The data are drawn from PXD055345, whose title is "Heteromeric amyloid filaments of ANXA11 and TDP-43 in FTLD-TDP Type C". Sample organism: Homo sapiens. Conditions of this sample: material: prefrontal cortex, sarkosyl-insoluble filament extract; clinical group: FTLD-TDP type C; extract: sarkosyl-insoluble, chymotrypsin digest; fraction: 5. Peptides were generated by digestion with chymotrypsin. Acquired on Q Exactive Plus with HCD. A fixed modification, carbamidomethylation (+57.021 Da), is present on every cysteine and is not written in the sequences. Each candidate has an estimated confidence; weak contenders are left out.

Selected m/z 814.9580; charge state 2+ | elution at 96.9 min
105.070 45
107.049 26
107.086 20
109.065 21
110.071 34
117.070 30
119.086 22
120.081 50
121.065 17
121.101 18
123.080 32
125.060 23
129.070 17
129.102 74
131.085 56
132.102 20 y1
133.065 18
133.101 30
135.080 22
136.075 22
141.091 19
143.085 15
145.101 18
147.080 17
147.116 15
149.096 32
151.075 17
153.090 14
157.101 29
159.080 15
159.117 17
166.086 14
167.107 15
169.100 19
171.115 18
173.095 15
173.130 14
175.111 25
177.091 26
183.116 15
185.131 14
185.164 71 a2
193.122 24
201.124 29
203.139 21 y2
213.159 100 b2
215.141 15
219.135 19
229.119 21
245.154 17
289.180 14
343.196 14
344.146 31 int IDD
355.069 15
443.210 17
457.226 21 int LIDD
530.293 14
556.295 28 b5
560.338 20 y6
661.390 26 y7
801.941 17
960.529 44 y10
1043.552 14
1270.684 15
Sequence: VLIDDIGEITKGTAAL - 90%
PTMs: none
Elemental formula: C72H125N17O25
Precursor mass error: -1.1 ppm
Bonds covered: 7 of 15
Protein: Protein piccolo (PCLO, Q9Y6V0)
Protein positions: 4047-4062
Species: Homo sapiens
Measured neutral mass: 1627.901 Da